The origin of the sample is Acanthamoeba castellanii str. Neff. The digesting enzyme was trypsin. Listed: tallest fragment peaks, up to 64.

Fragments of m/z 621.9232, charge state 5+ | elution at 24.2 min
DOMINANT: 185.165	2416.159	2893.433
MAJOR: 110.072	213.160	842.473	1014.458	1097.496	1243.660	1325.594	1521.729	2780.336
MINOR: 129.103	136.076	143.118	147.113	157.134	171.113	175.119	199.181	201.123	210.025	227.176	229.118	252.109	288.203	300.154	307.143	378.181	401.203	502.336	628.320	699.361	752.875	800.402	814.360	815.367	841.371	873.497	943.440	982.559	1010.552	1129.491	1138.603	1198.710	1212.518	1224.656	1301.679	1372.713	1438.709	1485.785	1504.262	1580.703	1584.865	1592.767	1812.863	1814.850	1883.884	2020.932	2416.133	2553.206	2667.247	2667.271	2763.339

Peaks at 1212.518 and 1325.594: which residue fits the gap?
The peaks are 113.076 apart, matching leucine or isoleucine (L/I) with residue mass 113.084.

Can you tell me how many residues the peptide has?
A total of 28 residues.

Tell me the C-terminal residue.
K = lysine.

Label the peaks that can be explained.
147.113 y1+ +K | 307.143 y2+ +C(+57.02) | 378.181 y3+ +A | 628.320 y5+ +HI | 699.361 y6+ +A | 800.402 y7+ +T | 1097.496 y9+ +C(+57.02)H | 1212.518 y10+ +D | 1325.594 y11+ +L | 1521.729 y13+ +PV | 1592.767 y14+ +A | 1812.863 y16+ +GY | 1883.884 y17+ +A | 2020.932 y18+ +H | 2416.159 y22+ | 2553.206 y23+ +H | 2667.271 y24+ +N | 2780.336 y25+ +L | 2893.433 y26+ +I | 213.160 b2+ +VI | 1584.865 b15+ | 129.103 y1-H2O+ | 2763.339 y25-NH3+ | 1438.709 y26-NH3++ | 185.165 a2+ | 199.181 int. II-CO | 201.123 int. LD-CO | 227.176 int. II | 229.118 int. LD | 252.109 int. NH | 110.072 imm H | 136.076 imm Y

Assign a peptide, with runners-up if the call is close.
VIILNHPGQIHAGYAPVLDC(+57.02)HTAHIAC(+57.02)K
Reliability: near certain, 99%

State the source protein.
Elongation factor 1-alpha, putative (ACA1_200430, L8H5K2), residues 259 to 286; number of other genes with the same peptide: 1.

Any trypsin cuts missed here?
None were missed.